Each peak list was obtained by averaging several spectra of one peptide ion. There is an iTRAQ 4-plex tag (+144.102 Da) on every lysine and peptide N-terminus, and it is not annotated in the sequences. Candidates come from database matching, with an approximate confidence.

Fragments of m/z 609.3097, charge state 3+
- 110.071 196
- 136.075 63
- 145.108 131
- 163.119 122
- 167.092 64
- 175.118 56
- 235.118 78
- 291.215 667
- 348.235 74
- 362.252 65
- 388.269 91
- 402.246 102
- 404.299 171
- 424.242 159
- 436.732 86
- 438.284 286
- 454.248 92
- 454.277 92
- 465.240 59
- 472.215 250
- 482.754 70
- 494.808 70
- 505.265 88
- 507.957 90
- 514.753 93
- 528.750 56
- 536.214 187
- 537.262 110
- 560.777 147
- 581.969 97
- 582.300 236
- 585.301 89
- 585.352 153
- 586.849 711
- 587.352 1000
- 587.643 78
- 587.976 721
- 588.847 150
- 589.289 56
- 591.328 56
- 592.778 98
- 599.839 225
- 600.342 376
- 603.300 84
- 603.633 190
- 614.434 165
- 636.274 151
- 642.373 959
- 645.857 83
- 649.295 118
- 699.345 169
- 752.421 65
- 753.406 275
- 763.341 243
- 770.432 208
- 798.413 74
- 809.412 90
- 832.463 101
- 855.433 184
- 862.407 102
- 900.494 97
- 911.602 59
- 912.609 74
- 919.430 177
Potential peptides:
#1 M(+15.99)EDINVGHQGFFK 0.99
Modified residues: oxidation on M1; Formula: C76[13C]6H124N20[15N]2O23S; Theoretical neutral mass: 1824.9072 Da; Intensity explained: 50%; Bonds covered: 10 of 12
Identified fragments: 642.37: y4+, 587.98: parent-CH4SO+++, 291.22: y1+, 438.28: y2+, 753.41: y5-NH3+, 472.22: b3-CH4SO+, 763.34: b5+, 770.43: y5+, 110.07: Imm-H, 603.63: parent-NH3+++, 536.21: b3+, 855.43: b7-CH4SO+, 919.43: b7+, 699.35: b5-CH4SO+, 585.35: y3+, 145.11: cleaved tag, 649.30: b4+, 862.41: b6+, 592.78: b9++, 454.25: y6++, 585.30: b4-CH4SO+, 603.30: parent-H2O+++, 645.86: y10++, 798.41: b6-CH4SO+, 528.75: b8++

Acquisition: The sample was prepared from Plasmodium falciparum. How were the ions fragmented? By HCD.